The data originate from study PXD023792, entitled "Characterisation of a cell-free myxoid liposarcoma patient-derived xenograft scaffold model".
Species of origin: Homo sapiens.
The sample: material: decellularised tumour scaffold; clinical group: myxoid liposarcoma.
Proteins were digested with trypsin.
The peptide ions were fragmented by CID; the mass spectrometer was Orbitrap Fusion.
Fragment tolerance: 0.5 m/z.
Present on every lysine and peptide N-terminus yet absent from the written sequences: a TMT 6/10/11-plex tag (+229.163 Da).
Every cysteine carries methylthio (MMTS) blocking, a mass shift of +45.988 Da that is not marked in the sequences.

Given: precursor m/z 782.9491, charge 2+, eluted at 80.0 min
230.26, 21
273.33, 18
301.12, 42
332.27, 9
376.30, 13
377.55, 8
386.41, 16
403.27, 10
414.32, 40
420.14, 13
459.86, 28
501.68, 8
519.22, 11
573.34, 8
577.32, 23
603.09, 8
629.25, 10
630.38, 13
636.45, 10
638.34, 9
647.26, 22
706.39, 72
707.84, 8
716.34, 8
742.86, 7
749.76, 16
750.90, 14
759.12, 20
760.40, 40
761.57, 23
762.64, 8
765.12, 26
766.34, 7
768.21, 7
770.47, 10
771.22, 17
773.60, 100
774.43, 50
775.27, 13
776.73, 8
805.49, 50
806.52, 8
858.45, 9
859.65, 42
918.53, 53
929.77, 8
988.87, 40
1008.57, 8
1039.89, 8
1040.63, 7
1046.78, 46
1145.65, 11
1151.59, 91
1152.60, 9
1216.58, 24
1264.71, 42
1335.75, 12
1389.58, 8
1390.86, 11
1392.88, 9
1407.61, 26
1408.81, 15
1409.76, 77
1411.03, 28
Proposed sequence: AIYEVLQVASSR
Confidence: 99%
Monoisotopic mass: 1563.8823 Da
Cleavages seen: 10 of 11
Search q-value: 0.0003
Protein match: DNA (cytosine-5)-methyltransferase 3A (DNMT3A, Q9Y6K1)
Location: 368-379
Precursor neutral mass: 1563.884 Da
Fragment ions:
- parent-H2O++, 773.60
- y10, 1151.59
- b4, 706.39
- b6, 918.53
- b5, 805.49
- b7, 1046.78
- y8, 859.65
- b1, 301.12
- y11, 1264.71
- b2, 414.32
- y7, 760.40
- b9, 1216.58
- y7 isotope, 761.57
- b3, 577.32
- y6, 647.26
- a1, 273.33
- a2, 386.41
- y4, 420.14
- y6-NH3, 630.38
- b8, 1145.65
- y5, 519.22
- b11, 1390.86
- y10 isotope, 1152.60
- b5 isotope, 806.52